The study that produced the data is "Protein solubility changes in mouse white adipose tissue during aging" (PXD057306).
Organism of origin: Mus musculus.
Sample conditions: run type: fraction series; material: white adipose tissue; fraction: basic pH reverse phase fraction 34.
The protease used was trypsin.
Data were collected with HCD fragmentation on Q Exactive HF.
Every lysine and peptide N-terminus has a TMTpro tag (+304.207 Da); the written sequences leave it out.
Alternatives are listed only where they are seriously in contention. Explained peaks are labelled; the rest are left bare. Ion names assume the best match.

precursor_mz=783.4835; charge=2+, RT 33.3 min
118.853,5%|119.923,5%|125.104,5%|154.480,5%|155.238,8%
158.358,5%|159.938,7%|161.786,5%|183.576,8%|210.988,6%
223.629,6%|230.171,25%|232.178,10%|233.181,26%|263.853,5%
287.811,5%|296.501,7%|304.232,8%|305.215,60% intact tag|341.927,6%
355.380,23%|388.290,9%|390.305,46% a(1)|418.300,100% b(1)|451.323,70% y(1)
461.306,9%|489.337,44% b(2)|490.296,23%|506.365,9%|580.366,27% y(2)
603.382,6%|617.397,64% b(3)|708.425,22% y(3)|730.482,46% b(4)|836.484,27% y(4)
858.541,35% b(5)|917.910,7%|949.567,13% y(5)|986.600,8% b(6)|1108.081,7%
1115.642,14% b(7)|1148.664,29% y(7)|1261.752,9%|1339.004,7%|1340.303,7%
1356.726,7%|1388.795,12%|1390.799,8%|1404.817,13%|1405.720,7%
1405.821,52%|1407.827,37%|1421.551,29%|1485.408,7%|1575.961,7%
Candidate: IAQLQQEK
Confidence: near certain
Modifications: only the fixed ones
Calculated mass: 1564.9434 Da
Error: +5.8 ppm
Cleavages seen: 7 of 7
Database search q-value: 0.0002
Species: Mus musculus
Precursor neutral mass: 1564.952 Da